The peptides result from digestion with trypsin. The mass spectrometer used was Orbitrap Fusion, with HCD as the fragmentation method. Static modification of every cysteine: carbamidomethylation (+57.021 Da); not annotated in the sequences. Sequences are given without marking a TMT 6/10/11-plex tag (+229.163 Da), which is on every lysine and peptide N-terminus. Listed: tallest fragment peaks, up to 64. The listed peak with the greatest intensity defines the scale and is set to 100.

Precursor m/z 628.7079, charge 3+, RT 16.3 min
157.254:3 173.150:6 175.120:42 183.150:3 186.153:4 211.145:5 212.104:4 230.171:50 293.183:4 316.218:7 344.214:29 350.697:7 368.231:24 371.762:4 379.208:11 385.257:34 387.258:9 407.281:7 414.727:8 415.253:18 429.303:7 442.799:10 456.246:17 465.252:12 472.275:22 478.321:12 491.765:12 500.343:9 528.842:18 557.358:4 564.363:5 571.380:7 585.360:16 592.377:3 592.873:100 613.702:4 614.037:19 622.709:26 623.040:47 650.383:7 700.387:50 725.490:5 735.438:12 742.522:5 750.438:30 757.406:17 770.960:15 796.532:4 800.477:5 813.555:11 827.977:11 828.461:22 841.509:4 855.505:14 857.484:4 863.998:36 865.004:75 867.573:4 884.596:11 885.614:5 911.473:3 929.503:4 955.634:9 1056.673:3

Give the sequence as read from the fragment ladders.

The precursor at m/z 628.7079, charge 3+, has a neutral mass of 1883.102 Da.

From the C-terminus, the y series, with water plus one proton (19.018) as its origin:
y1 175.120: +156.102 = R
y3 385.257: +210.137 = a gap that may be L/I + P (this step gives no order)
y4 742.522: +357.265 = K(+229.16)
y5 813.555: +71.033 = A
y6 884.596: +71.041 = A
y7 955.634: +71.038 = A
y8 1056.673: +101.039 = T
Remaining mass between the last y ion and MH+: 827.44 = a gap, not read here

b ladder, read from the N-terminal end, beginning with a proton (1.007):
b1 344.214: +343.207 = N with the terminal +229.16
b2 415.253: +71.039 = A
b3 472.275: +57.022 = G
b4 585.360: +113.085 = L/I
b5 700.387: +115.027 = a gap consistent with D
b6 757.406: +57.019 = G
b8 929.503: +172.097 = a gap that may be A + T (this step gives no order)

Between the cleavages of b 757.406 and y 1056.673, by the precursor mass: 71.04 = A

Sequence with mass gaps: NAGL<gap 115.027>GATAAAK<gap 210.137>R. Mass does not tell L from I, so L stands for either.

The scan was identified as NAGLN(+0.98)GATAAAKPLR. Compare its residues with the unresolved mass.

The gap of 115.027 is N(+0.98), calculated 115.027.
The gap of 210.137 is PL, calculated 210.137.
The whole peptide comes to 1883.099 Da, against 1883.102 measured.

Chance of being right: 99%
Peaks accounted for: y1 at 175.120, int PL-CO at 183.150, int PL at 211.145, cleaved tag at 230.171, a1 at 316.218, b1 at 344.214, y3-NH3 at 368.231, y4 2+ at 371.762, y3 at 385.257, a2 at 387.258, y5 2+ at 407.281, b2 at 415.253, int AK at 429.303, y6 2+ at 442.799, b3 at 472.275, y7 2+ at 478.321, int AAK at 500.343, y8 2+ at 528.842, y9 2+ at 564.363, int AAAK at 571.380, b4 at 585.360, y10 2+ at 592.873, precursor-H2O 3+ at 622.709, precursor-NH3 3+ at 623.040, y11 2+ at 650.383, b5 at 700.387, y4-NH3 at 725.490, y13 2+ at 735.438, y4 at 742.522, b12 2+ at 750.438, b6 at 757.406, y14 2+ at 770.960, y5-NH3 at 796.532, y5 at 813.555, b14 2+ at 855.505, y6-NH3 at 867.573, y6 at 884.596, b8 at 929.503, y7 at 955.634, y8 at 1056.673